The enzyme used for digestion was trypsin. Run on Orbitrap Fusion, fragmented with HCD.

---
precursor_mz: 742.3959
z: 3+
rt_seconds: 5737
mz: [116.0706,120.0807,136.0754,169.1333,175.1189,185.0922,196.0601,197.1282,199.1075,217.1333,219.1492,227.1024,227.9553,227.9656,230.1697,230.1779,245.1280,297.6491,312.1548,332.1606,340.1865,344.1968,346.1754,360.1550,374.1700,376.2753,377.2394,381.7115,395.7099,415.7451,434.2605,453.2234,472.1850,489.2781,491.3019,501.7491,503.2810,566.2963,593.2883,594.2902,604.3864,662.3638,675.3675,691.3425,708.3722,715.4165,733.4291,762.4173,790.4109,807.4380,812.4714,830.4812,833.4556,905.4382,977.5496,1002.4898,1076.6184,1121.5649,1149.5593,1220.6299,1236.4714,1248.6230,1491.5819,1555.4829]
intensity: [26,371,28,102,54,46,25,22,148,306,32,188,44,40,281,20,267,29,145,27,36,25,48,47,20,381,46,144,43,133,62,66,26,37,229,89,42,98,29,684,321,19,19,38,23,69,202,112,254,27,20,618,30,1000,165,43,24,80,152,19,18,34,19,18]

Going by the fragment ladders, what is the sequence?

The neutral mass calculated from the precursor m/z 742.3959 and charge 3+ is 2224.166 Da.

y series | from C-terminus | start H2O + H+ (19.018):
y1 376.2753: +357.2575 = K(+229.16)
y2 491.3019: +115.0266 = D
y3 604.3864: +113.0845 = L/I
y4 733.4291: +129.0427 = E
y5 830.4812: +97.0521 = P
y6 977.5496: +147.0684 = F
y7 1076.6184: +99.0688 = V
Interval from the last y ion to the full peptide (MH+): 1148.55 = residues not identified by this step

We read the b series from the N-terminus, starting from a proton (1.007):
b1 377.2394: +376.2321 = F with the terminal +229.16
b2 434.2605: +57.0211 = G
b3 594.2902: +160.0297 = C(+57.02)
b4 691.3425: +97.0523 = P
b5 790.4109: +99.0684 = V
b6 905.4382: +115.0273 = D
b7 1002.4898: +97.0516 = P
b8 1149.5593: +147.0695 = F
b9 1248.6230: +99.0637 = V

The spectrum matches [TMT6plex]-FGC[Carbamidomethyl]PVDPFVFPELDK[TMT6plex], whose calculated mass is 2224.164 Da. Caveat: nothing in these steps tells L from I.

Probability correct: 0.99
Explained peaks:
- imm. F, 120.08
- int. PV-CO, 169.13
- int. PV, 197.13
- int. PE-CO, 199.11
- int. PF-CO, 217.13
- int. PE, 227.10
- whole tag, 230.17
- int. PF, 245.13
- int. PVD, 312.15
- int. PEL, 340.19
- int. PFV, 344.20
- int. DPF, 360.16
- int. FPE, 374.17
- y1, 376.28
- b1, 377.24
- y5²⁺, 415.75
- b2, 434.26
- int. C[Carbamidomethyl]PVD, 472.19
- y6²⁺, 489.28
- y2, 491.30
- a3, 566.30
- b3, 594.29
- y3, 604.39
- b4, 691.34
- y4-H2O, 715.42
- y4, 733.43
- a5, 762.42
- b5, 790.41
- y12-H2O²⁺, 807.44
- y5-H2O, 812.47
- y5, 830.48
- b6, 905.44
- y6, 977.55
- b7, 1002.49
- y7, 1076.62
- a8, 1121.56
- b8, 1149.56
- a9, 1220.63
- b9, 1248.62